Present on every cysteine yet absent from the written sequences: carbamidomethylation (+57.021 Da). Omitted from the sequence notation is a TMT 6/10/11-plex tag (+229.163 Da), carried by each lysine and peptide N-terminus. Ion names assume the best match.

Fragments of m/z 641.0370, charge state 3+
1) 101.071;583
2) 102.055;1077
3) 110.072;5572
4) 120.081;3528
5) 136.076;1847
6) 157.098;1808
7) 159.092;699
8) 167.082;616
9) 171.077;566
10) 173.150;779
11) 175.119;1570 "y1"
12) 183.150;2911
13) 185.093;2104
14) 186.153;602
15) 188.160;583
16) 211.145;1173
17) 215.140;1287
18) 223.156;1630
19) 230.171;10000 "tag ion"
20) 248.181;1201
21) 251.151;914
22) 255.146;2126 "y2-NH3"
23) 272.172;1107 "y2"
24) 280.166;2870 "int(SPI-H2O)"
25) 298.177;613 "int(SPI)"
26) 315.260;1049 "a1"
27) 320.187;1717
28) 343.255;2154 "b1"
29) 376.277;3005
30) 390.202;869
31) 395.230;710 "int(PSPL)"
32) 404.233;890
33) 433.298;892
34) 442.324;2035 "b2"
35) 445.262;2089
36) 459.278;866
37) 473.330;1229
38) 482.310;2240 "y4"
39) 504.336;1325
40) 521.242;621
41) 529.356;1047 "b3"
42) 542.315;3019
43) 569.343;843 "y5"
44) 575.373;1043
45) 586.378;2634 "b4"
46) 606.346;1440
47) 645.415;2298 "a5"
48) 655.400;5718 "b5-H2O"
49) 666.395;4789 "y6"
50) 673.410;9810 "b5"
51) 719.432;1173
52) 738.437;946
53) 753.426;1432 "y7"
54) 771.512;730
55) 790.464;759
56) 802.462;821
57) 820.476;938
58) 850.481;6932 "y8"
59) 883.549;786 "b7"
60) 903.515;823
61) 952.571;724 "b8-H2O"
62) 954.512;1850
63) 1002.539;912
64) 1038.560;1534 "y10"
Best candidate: IVSGSPISTPSPSPLPR
Posterior probability: 0.99
Modified residues: only the fixed ones
Precursor error: +0.4 ppm
Backbone bonds with an ion: 13 of 16
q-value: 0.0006
Organism: Homo sapiens
Stretches of unproven order: P6-I7, S8-T9, P14-L15

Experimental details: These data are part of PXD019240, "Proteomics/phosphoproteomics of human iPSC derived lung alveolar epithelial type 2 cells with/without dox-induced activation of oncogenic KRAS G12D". Source organism: Homo sapiens. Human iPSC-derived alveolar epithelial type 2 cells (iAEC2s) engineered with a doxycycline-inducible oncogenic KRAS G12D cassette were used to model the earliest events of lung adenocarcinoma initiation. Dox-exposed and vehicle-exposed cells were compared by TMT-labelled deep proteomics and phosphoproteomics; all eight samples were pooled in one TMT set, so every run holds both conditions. Conditions of this sample: strain: iPSC line with NKX2-1 GFP and SFTPC tdTomato reporters; material: iPSC-derived alveolar epithelial type 2 cells; genotype: doxycycline-inducible KRAS G12D in AAVS1; extract: whole proteome; tmt mix: doxycycline vs vehicle. Digested with trypsin. The experiment used Q Exactive HF-X as its mass spectrometer. Note that fragments of known charge are reported as if singly charged.